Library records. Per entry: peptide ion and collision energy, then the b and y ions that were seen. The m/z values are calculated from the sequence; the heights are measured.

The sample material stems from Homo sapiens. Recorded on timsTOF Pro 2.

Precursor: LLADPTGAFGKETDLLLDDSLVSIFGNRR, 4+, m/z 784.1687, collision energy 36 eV
1491.791 9 y13
1416.701 25 b14
1312.688 72 y24++
1262.164 30 y23++
1233.653 53 y22++
1198.134 50 y21++
1148.653 9 y10
1124.600 100 y20++
1096.089 32 y19++
1037.023 93 b20++
1032.042 28 y18++
943.488 22 b10
916.997 43 y16++
878.480 12 b17++
859.483 57 y15++
802.941 65 y14++
746.399 37 y13++
739.398 9 b8
689.857 94 y12++
668.361 20 b7
651.340 10 b13++
632.344 21 y11++
574.830 93 y10++
531.314 9 y9++
474.772 45 y8++
425.238 62 y7++
413.239 94 b4
298.213 22 b3
251.646 24 y4++
227.175 31 b2

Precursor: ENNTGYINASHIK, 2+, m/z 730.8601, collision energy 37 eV
1103.584 11 y10
1002.537 12 y9
782.452 14 y7
679.268 12 b6
669.368 100 y6
555.325 27 y5
484.288 83 y4
397.256 71 y3

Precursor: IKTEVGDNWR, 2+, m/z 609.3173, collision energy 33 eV
1104.543 9 y9
976.448 100 y8
875.401 33 y7
746.358 20 y6
647.290 35 y5
590.268 4 y4
475.241 18 y3
472.277 15 b4
242.186 4 b2

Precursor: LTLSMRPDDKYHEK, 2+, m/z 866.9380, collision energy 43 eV
1457.721 26 b12
1320.662 65 b11
1318.621 11 y10
1157.598 45 b10
1031.479 33 y8
1029.503 69 b9
934.427 23 y7
914.476 31 b8
819.400 33 y6
799.449 11 b7
704.373 12 y5
702.397 12 b6
576.278 51 y4
413.214 100 y3
276.155 22 y2

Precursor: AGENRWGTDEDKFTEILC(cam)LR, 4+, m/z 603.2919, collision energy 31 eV
1294.682 47 y10
1051.560 8 y8
904.492 7 y7
804.358 9 b14++
803.444 42 y6
771.353 14 b7
769.880 31 y12++
753.834 8 b13++
714.332 6 b6
680.300 34 b12++
674.402 62 y5
647.845 36 y10++
590.331 33 y9++
561.318 92 y4
528.253 36 b5
494.218 60 b9++
448.234 100 y3